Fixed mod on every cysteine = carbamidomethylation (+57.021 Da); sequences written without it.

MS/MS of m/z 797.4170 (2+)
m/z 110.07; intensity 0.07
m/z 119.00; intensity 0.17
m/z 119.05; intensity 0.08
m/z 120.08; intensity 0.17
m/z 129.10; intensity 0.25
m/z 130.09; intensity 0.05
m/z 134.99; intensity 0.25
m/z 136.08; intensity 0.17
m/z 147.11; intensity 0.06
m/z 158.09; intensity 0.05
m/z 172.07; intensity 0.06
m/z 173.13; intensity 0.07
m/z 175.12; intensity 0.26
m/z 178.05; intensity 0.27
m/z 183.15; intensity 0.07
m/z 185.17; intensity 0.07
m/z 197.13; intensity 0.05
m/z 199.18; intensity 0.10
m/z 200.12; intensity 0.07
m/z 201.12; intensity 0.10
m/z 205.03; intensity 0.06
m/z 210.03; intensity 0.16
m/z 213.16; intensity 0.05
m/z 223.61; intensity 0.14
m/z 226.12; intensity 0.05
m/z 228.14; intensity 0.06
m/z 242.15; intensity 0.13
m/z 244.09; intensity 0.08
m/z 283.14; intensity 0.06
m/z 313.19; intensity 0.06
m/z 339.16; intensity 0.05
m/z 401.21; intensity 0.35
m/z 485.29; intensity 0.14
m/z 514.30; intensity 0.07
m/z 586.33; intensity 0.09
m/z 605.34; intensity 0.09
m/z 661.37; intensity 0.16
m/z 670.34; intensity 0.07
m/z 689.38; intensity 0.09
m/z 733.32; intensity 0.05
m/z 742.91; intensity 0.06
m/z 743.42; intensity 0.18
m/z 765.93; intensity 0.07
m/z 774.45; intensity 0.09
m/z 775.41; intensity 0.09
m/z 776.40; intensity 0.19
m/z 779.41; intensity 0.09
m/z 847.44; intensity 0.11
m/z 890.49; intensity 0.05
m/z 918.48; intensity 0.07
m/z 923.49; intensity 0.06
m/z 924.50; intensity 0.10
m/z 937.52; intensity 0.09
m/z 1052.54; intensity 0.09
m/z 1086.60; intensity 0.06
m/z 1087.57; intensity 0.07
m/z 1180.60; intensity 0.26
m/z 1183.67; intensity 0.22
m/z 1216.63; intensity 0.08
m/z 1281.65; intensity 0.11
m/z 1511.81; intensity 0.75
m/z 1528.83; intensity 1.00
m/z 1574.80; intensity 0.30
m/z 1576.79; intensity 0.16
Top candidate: AGIATGADYIFIPER
Conf.: 0.99
Mods: none
Elemental formula: C73H112N18O22
Theoretical neutral mass: 1592.8199 Da
Matched intensity: 24%
Cleavages seen: 10 of 14
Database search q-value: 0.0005
Organism: Saccharomyces cerevisiae
Order not shown by the fragments: A1-I3, G6-A7, P13-E14
Ions assigned: 175.12 [y1 +R], 401.21 [y3 +PE], 514.30 [y4 +I], 661.37 [y5 +F], 774.45 [y6 +I], 937.52 [y7 +Y], 1052.54 [y8 +D], 1180.60 [y10 +GA], 1281.65 [y11 +T], 242.15 [b3 +AGI], 313.19 [b4 +A], 158.09 [y1-NH3], 244.09 [int(GAD)], 120.08 [immonium F], 136.08 [immonium Y]

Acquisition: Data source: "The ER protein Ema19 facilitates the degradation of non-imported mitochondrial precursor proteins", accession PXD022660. The study's record names Chlamydomonas reinhardtii and Saccharomyces cerevisiae. Cleavage enzyme: trypsin. MS/MS acquired on Q Exactive HF. Fragments with a clear isotope pattern were recalculated as singly charged ions.